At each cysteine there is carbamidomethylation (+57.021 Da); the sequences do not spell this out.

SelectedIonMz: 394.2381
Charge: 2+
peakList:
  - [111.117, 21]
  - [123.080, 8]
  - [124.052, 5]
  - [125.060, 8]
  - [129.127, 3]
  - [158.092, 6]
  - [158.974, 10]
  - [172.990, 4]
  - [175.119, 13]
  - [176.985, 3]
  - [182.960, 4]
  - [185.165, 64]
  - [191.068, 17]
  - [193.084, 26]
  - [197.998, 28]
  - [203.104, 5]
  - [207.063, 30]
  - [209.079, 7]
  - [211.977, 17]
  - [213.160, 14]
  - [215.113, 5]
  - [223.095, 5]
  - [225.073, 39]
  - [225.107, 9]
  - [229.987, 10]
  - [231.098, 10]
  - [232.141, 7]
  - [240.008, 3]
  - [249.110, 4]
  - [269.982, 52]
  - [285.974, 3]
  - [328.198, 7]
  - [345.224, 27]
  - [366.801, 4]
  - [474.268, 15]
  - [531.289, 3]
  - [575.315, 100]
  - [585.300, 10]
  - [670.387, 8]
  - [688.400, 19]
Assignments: 175.119 (y1) | 232.141 (y2) | 345.224 (y3) | 474.268 (y4) | 575.315 (y5) | 688.400 (y6) | 213.160 (b2) | 158.092 (y1-NH3) | 215.113 (y2-NH3) | 328.198 (y3-NH3) | 670.387 (y6-H2O) | 185.165 (a2) | 203.104 (internal TE-CO) | 231.098 (internal TE)
Peptide call: VLTELGR [firm, 99%]
Modified residues: none; Chemical formula: C34H62N10O11; Calculated monoisotopic mass: 786.4600 Da; Share of listed intensity explained: 47%; Cleavages seen: 6 of 6; Order taken from the database: none

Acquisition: Species of origin: Synechococcus elongatus PCC 7942 = FACHB-805. Experimental condition: strain: PCC 7942; material: cells; genotype: sucrose export strain (CscB-SPS); extract: streptavidin-enriched biotinylated proteins; comparison: ManS-APEX2 bait versus parent strain without fusion. Protein cleavage by trypsin. Note that the instrument was Q Exactive. Multiply charged fragments may be listed at their singly charged m/z, since the data were charge-deconvoluted.